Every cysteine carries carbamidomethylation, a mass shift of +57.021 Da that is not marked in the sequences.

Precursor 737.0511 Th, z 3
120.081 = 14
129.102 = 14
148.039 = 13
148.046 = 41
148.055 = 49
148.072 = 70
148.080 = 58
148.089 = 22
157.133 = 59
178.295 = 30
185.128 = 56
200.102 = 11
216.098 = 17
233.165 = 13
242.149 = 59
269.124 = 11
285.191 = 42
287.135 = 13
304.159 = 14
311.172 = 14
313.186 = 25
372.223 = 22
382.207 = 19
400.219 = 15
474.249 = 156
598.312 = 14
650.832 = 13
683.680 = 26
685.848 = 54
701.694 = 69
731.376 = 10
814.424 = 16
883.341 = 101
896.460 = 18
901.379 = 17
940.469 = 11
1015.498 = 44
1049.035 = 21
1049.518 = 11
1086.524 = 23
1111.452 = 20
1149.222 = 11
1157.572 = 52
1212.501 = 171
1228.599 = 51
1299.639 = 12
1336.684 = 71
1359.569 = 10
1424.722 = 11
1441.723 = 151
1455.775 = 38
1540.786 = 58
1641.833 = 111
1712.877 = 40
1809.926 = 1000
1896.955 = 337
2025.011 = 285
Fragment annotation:
a2 157.133
b2 185.128
int. AGA 200.102
int. GAS 216.098
b3 242.149
a4 285.191
int. AGAS 287.135
b4 313.186
a5 372.223
b5-H2O 382.207
b5 400.219
y4 474.249
y15++ 685.848
precursor-NH3+++ 731.376
y7 814.424
y20-H2O++ 896.460
y9-H2O 940.469
y10 1015.498
y11 1086.524
y12 1157.572
y13 1228.599
y14 1299.639
y16 1441.723
y17 1540.786
y18 1641.833
y19 1712.877
y20 1809.926
y21 1896.955
y23 2025.011
Top candidate: LAGASPATVAAAAAAGSGPKDPMAR, 0.99
Mods: none
Chemical formula: C93H157N29O31S
Precursor error: -0.3 ppm
Measured neutral mass: 2208.131 Da
Residues the ladder does not order: L1-A2, G16-G18, P19-D21, P22-R25

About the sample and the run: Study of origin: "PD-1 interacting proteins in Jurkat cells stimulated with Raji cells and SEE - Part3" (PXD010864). The sample material stems from Homo sapiens. Sample conditions: strain: Jurkat T cells with Raji B cells; material: cell lysate; extract: Strep-Tactin affinity purification of PD-1 complexes. Enzyme: trypsin. Instrument: Orbitrap Fusion Lumos. Fragments with a clear isotope pattern were recalculated as singly charged ions.